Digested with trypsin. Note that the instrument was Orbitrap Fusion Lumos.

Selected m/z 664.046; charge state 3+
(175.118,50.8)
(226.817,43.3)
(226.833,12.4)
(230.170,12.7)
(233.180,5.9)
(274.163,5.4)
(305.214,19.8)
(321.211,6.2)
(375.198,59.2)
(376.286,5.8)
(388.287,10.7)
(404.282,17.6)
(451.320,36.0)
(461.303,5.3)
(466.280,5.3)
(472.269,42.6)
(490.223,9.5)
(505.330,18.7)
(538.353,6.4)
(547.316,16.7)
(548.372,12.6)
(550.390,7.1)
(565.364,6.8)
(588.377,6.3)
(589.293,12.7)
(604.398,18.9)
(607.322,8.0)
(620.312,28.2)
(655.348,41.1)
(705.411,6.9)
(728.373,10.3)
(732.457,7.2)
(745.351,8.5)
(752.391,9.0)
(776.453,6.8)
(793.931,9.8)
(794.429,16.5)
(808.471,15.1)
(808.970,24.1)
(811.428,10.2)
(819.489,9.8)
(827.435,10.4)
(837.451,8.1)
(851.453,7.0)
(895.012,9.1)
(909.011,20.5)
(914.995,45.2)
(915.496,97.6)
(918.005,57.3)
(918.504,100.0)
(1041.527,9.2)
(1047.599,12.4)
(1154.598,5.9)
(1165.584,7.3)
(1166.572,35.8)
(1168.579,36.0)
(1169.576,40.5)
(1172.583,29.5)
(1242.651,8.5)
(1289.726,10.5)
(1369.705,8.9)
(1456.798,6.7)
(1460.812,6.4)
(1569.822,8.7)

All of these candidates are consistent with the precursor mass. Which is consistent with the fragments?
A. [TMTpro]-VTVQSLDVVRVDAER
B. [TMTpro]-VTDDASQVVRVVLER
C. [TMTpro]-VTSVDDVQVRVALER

A, which is [TMTpro]-VTVQSLDVVRVDAER. Compare the matched b and y ions: 13 for A, 4 for B and 4 for C.

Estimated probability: 99%
Identified fragments: [(175.118, "y(1)"), (305.214, "whole tag"), (375.198, "y(3)"), (376.286, "a(1)"), (404.282, "b(1)"), (472.269, "y(8)²⁺"), (490.223, "y(4)"), (505.330, "b(2)"), (589.293, "y(5)"), (604.398, "b(3)"), (728.373, "y(6)-NH3"), (732.457, "b(4)"), (793.931, "y(14)²⁺"), (794.429, "y(14)²⁺+i"), (808.471, "b(12)²⁺"), (808.970, "b(12)²⁺+i"), (819.489, "b(5)"), (827.435, "y(7)-NH3"), (1041.527, "y(9)-NH3"), (1047.599, "b(7)"), (1369.705, "y(12)-NH3"), (1569.822, "y(14)-NH3")]